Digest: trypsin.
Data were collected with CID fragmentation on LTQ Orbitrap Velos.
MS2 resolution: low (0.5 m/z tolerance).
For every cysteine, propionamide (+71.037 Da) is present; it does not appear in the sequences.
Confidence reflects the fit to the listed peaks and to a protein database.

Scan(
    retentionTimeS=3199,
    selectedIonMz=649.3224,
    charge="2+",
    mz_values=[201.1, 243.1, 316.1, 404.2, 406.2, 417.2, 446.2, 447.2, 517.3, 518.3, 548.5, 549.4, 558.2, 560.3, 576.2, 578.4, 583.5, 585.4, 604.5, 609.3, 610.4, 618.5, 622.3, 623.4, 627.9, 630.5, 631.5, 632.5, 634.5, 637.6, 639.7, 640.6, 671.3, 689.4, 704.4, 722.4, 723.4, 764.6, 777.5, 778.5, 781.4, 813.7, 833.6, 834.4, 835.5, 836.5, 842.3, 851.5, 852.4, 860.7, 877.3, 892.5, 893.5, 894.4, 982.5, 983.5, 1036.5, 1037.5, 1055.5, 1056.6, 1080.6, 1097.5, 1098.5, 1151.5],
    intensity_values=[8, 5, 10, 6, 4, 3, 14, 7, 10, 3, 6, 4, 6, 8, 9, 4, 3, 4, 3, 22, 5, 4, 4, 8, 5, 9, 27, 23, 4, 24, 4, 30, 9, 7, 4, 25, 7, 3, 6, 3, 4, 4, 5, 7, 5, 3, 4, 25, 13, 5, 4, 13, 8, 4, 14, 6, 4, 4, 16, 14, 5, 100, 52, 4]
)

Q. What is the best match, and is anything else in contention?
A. TVDMELYDIAK
Probability correct: 99%

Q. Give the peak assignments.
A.
1097.5,y9
1098.5,y9 13C
640.6,prec-18^2
851.5,y7
722.4,y6
609.3,y5
446.2,y4
982.5,y8
852.4,b7
316.1,b3
576.2,b5
671.3,b6-18
689.4,b6
723.4,y6 13C
447.2,b4
983.5,y8 13C
558.2,b5-18
610.4,y5 13C
704.4,y6-18
1151.5,b10